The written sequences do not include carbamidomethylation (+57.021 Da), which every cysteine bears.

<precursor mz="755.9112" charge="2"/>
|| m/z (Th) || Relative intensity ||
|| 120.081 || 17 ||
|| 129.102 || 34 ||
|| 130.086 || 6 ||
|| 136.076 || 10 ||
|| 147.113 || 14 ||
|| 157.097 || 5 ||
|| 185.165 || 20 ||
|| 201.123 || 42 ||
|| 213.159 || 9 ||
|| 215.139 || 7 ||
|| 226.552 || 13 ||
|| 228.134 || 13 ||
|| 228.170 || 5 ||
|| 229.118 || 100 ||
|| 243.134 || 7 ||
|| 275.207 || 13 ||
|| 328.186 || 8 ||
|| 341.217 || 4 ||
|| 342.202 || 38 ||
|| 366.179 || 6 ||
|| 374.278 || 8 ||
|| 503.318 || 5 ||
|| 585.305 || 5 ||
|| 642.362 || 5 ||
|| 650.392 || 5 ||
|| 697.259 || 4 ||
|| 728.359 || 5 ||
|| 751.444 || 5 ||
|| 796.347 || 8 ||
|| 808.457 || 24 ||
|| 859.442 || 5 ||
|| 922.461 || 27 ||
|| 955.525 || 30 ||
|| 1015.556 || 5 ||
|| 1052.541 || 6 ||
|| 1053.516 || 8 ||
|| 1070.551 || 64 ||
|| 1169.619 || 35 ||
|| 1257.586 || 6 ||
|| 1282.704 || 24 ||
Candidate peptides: {"VQ[Deamidated]LVDFGTFEVKK": "98%"}
Elemental formula: C71H111N15O21; Matched intensity: 81%; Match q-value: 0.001; Protein: Bacterial nucleoid DNA-binding protein (Ferpe_0009, H9U9H9); Species: Fervidobacterium pennivorans
Peak assignments: [(147.113, "y1"), (275.207, "y2"), (374.278, "y3"), (503.318, "y4"), (650.392, "y5"), (808.457, "y7"), (955.525, "y8"), (1070.551, "y9"), (1169.619, "y10"), (1282.704, "y11"), (229.118, "b2"), (342.202, "b3"), (129.102, "y1-H2O"), (130.086, "y1-NH3"), (1052.541, "y9-H2O"), (1053.516, "y9-NH3"), (201.123, "a2"), (185.165, "internal LV-CO"), (213.159, "internal LV"), (215.139, "internal Q[Deamidated]L-CO"), (228.170, "internal VK"), (243.134, "internal Q[Deamidated]L"), (328.186, "internal LVD"), (120.081, "imm F")]

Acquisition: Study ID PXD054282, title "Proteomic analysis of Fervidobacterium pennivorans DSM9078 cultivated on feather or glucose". Sample from Fervidobacterium pennivorans DSM 9078. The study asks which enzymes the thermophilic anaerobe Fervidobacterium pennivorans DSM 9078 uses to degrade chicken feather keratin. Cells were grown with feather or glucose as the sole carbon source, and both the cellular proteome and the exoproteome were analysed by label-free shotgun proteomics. Recorded for this sample: strain: DSM 9078; genome: CP003260. Protease used: trypsin. Data acquired on Orbitrap Exploris 480.